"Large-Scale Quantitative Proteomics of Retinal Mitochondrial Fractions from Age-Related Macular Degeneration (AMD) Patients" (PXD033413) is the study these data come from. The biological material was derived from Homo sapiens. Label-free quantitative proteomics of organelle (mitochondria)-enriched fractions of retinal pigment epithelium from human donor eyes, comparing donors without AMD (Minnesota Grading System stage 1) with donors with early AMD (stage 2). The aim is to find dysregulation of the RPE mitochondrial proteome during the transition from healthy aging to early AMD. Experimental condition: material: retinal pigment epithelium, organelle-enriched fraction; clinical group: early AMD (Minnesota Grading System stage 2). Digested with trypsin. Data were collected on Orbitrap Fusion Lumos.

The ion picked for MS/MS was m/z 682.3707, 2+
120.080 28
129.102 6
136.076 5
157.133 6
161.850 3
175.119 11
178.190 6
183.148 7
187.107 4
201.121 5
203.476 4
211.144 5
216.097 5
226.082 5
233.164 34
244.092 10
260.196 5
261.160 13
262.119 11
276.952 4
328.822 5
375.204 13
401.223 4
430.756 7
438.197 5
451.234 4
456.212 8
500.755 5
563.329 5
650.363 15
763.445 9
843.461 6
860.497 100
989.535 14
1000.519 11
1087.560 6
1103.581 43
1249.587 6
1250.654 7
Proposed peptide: IFNEPLSFLQR [high]
Monoisotopic mass: 1362.7296 Da
Error: -2.0 ppm
Bonds covered: 8 of 10
Protein: Oxysterol-binding protein-related protein 1 (OSBPL1A, Q9BXW6)
Residues: 569-579
Taxon: Homo sapiens
Precursor neutral mass: 1362.727 Da
Order taken from the database: F8-Q10
Peak labels: 860.497 is y7, 1103.581 is y9, 233.164 is a2, 120.080 is immonium F, 650.363 is y5, 989.535 is y8, 375.204 is b3, 261.160 is b2, 175.119 is y1, 262.119 is int. FN, 244.092 is int. NE, 763.445 is y6, 183.148 is int. PL-CO, 1250.654 is y10, 430.756 is y7^2, 843.461 is y7-NH3, 201.121 is int. LS, 563.329 is y4, 211.144 is int. PL, 216.097 is int. NE-CO, 226.082 is int. NE-H2O